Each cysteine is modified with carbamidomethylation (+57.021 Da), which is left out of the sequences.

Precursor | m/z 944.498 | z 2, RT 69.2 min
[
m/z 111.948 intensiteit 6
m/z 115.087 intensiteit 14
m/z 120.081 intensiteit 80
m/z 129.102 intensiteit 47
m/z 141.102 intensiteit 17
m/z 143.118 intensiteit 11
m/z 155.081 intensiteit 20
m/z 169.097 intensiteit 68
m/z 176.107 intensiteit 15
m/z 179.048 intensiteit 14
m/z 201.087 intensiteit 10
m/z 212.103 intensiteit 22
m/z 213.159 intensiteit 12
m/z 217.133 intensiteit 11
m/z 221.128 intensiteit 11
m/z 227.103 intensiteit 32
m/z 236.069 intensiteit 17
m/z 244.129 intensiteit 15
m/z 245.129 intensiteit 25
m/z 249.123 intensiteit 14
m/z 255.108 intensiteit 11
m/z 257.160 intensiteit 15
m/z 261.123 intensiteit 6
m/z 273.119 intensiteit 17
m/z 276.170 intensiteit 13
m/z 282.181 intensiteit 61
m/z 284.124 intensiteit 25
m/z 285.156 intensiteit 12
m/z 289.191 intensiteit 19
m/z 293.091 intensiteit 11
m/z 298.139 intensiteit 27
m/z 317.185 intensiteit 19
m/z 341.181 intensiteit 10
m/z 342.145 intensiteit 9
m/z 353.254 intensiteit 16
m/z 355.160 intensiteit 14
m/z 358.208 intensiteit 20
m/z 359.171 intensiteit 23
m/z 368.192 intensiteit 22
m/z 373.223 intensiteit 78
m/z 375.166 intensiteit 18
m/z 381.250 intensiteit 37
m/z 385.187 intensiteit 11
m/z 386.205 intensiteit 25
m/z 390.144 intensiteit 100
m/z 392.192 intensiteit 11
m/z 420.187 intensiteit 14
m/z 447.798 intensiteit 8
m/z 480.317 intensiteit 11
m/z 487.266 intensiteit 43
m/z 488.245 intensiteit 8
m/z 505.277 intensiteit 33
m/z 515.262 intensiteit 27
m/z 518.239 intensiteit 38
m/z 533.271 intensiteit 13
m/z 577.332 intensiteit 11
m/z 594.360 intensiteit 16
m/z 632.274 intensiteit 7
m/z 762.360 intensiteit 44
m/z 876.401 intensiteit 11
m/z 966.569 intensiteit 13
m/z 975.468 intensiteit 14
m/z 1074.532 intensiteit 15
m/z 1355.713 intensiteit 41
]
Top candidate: FTGGGLPAIVVNPFKPGGC (confident)
Modifications: only the fixed ones
Monoisotopic mass: 1886.9713 Da
Source protein: Zn-dependent hydrolase (Synpcc7942_0399, Q31R88)
Termini: one end was not made by the enzyme
Peaks accounted for:
179.048	y_1
236.069	y_2
293.091	y_3
390.144	y_4
518.239	y_5
762.360	y_7
876.401	y_8
975.468	y_9
1074.532	y_10
1355.713	y_13
249.123	b_2
420.187	b_5
533.271	b_6
515.262	b_6-18
221.128	a_2
392.192	a_5
505.277	a_6
212.103	internal-PGG
273.119	internal-TGGG
282.181	internal-LPA
285.156	internal-GGGL
359.171	internal-NPF
373.223	internal-PFK
381.250	internal-PAIV
480.317	internal-PAIVV
487.266	internal-NPFK
594.360	internal-PAIVVN
120.081	imm(F)

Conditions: The sample was sourced from Synechococcus elongatus PCC 7942 = FACHB-805. The sample: strain: PCC 7942; material: isolated thylakoid membranes; genotype: wild type; medium: BG11; treatment: growth light (40 µmol photons m-2 s-1); time: 14 days. Cleavage enzyme: trypsin. Instrument for these spectra: Q Exactive.